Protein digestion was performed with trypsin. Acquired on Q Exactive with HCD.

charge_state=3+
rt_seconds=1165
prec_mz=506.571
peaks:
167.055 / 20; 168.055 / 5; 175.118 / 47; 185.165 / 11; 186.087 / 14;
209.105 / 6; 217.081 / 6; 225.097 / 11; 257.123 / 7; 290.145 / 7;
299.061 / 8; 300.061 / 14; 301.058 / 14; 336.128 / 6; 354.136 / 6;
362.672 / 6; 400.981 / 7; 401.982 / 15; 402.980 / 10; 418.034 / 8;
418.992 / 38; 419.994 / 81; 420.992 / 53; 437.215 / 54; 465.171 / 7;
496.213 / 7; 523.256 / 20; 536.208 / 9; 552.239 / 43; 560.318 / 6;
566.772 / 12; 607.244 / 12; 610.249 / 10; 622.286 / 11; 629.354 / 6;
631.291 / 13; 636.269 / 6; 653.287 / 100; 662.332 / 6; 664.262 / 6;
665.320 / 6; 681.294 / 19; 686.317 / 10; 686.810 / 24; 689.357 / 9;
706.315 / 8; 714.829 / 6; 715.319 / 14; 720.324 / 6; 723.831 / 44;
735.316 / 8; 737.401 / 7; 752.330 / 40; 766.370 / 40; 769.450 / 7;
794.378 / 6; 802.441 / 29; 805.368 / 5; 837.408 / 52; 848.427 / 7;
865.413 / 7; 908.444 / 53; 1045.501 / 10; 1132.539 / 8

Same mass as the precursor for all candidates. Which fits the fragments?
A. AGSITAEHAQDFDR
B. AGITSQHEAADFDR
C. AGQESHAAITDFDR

Selected: C, AGQESHAAITDFDR. The b and y ion matches total 5 for A, 5 for B and 18 for C.

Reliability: high
Annotation:
mz,ion
653.287,y5
437.215,y3
908.444,y8
837.408,y7
175.118,y1
723.831,y13^2+
552.239,y4
766.370,y6
752.330,b8
686.810,y12-NH3^2+
523.256,y9^2+
681.294,b7
186.087,internal GQ
715.319,y13-NH3^2+
631.291,y11^2+
566.772,y10^2+
225.097,internal SH
622.286,y11-H2O^2+
686.317,y12-H2O^2+
1045.501,y9
1132.539,y10
865.413,b9
290.145,y2
257.123,b3
714.829,y13-H2O^2+
664.262,b7-NH3
217.081,internal ES
209.105,internal HA